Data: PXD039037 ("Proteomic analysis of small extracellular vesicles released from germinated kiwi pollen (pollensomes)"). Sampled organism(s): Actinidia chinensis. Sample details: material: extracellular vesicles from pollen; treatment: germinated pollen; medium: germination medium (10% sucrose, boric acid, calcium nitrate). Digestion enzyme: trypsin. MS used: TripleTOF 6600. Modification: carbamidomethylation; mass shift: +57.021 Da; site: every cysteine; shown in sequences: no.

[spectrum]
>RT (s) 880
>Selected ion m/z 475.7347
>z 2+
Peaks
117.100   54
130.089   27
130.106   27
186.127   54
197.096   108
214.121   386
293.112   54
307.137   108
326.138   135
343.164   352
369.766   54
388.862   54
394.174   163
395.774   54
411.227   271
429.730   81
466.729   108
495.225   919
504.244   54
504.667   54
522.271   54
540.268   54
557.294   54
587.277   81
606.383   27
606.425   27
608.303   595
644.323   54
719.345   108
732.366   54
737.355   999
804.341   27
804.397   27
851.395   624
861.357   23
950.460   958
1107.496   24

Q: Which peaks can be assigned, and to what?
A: 130.09 is y1-NH3; 186.13 is a2; 197.10 is b2-NH3; 214.12 is b2; 326.14 is b3-NH3; 343.16 is b3; 394.17 is y3; 466.73 is prec-H2O++; 495.23 is y4; 540.27 is b5-NH3; 557.29 is b5; 608.30 is y5; 644.32 is b6; 719.35 is y6-H2O; 737.36 is y6; 804.34 is b7; 851.40 is y7; 950.46 is prec

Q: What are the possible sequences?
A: VNEITSCK
Probability correct: 99%

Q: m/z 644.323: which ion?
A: The peak at m/z 644.323 belongs to b6, i.e. the first 6 residues (VNEITS), charge 1+.

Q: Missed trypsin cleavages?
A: None present.

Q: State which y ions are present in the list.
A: y3, y4, y5, y6 and y7.

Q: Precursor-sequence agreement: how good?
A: With a calculated m/z of 475.7342, the error comes to +1.0 ppm.